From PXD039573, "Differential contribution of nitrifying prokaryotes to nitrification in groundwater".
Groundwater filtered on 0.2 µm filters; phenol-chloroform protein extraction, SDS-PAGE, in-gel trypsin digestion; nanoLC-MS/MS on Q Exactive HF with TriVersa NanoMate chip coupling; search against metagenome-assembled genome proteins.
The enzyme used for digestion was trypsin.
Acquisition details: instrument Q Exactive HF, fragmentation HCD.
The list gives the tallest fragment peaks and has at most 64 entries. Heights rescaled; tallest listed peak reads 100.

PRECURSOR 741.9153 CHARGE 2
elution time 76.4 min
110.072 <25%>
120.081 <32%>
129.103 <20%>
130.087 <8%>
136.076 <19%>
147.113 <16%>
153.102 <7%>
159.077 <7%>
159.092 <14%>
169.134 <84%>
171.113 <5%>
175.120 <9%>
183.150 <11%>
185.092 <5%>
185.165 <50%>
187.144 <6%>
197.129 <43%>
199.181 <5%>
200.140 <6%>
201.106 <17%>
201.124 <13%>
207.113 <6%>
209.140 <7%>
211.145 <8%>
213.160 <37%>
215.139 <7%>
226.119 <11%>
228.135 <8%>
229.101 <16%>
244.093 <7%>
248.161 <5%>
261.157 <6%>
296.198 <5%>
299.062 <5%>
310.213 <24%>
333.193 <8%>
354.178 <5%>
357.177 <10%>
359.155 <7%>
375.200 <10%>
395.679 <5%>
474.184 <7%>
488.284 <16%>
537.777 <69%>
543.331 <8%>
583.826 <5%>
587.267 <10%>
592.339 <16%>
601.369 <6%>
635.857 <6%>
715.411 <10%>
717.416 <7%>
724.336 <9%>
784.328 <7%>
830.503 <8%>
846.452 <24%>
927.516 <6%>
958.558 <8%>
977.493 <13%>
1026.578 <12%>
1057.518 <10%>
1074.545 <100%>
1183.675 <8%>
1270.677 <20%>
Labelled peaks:
| m/z | ion |
|---|---|
| 129.10 | y1-H2O |
| 130.09 | y1-NH3 |
| 147.11 | y1 |
| 169.13 | internal PV-CO |
| 183.15 | internal LP-CO |
| 185.17 | a2 |
| 197.13 | internal PV |
| 200.14 | internal NI-CO |
| 201.11 | internal PM-CO |
| 211.15 | internal LP |
| 213.16 | b2 |
| 228.14 | internal NI |
| 229.10 | internal PM |
| 261.16 | y3 |
| 310.21 | b3 |
| 375.20 | y4 |
| 474.18 | internal PMMN |
| 488.28 | y5 |
| 537.78 | y10^2 |
| 587.27 | internal PMMNI |
| 601.37 | y6 |
| 715.41 | y7 |
| 846.45 | y8 |
| 977.49 | y9 |
| 1057.52 | y10-NH3 |
| 1074.55 | y10 |
| 1270.68 | y12 |
Suggested sequence: VLPVPMMNILNGGK, 0.99
PTMs: none | Chemical formula: C66H115N17O17S2 | Monoisotopic mass: 1481.8098 Da | Mass error: +4.2 ppm | Explained intensity: 66% | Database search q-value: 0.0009 | Order taken from the database: V1-L2